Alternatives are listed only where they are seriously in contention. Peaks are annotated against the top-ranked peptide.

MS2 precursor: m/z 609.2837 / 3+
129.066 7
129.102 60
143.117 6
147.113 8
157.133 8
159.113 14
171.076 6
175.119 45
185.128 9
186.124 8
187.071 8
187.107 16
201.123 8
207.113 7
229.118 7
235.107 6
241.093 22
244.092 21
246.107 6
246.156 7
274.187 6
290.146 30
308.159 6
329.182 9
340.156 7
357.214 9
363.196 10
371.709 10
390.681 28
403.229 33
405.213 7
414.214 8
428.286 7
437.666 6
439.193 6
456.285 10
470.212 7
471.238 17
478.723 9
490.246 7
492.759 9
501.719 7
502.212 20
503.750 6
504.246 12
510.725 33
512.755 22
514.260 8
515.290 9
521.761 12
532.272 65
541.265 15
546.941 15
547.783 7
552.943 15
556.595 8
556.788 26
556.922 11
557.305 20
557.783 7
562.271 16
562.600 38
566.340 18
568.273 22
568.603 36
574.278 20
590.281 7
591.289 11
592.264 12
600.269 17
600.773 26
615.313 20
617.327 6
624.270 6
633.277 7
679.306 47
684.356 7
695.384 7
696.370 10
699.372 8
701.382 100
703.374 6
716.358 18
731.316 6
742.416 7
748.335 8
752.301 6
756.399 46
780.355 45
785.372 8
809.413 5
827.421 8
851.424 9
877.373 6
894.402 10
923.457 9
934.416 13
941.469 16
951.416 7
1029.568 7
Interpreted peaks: 175.119 y1 +R, 290.146 y2 +D, 403.229 y3 +I, 532.272 y4 +E, 679.306 y5 +M[+15.9949], 340.156 y5++, 780.355 y6 +T, 390.681 y6++, 894.402 y7 +N, 951.416 y8 +G, 357.214 b3 +KLD, 456.285 b4 +V, 574.278 b11++, 514.260 y4-H2O, 615.313 y5-CH4SO, 308.159 y5-CH4SO++, 716.358 y6-CH4SO, 877.373 y7-NH3, 439.193 y7-NH3++, 510.725 y9-H2O++, 428.286 a4
Candidate: KLDVSGM[+57.0215]SGNTM[+15.9949]EIDR (45%)
Neutral mass: 1824.829 Da

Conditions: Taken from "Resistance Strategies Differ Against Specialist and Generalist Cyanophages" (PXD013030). Recorded for this sample: organism: Synechococcus; treatment: cyanophage infection. Digested with trypsin. Acquisition details: instrument Q Exactive, fragmentation HCD.